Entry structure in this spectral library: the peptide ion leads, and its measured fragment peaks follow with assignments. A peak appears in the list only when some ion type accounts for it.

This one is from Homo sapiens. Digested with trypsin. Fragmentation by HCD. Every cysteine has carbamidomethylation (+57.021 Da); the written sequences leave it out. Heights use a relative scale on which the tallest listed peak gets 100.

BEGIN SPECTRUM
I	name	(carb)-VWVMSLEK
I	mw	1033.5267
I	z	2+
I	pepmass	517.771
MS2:
115.087 100 a_1
159.092 82 immonium W
706.380 78 y_6
892.458 65 y_7
607.312 54 y_5
143.081 47 b_1
72.082 47 immonium V
286.155 30 WV internal
329.161 25 b_2
258.162 23 WV-CO internal
476.271 23 y_4
147.113 12 y_1
276.155 12 y_2
438.220 8 y_7-NH3²⁺
389.238 7 y_3
428.230 6 b_3
86.097 5 immonium L/I
461.207 5 MSLE internal
129.103 4 y_1-H2O
589.303 3 y_5-H2O
130.086 3 y_1-NH3
318.147 3 VMS internal
314.152 2 MSL-H2O internal
84.081 2 immonium K-NH3
504.226 2 WVMS internal
231.116 1 VM internal
688.372 1 y_6-H2O
332.164 1 MSL internal
243.135 1 LE internal
203.121 1 VM-CO internal
874.445 1 y_7-H2O
431.235 1 VMSL internal
END SPECTRUM
Estimated probability: 99%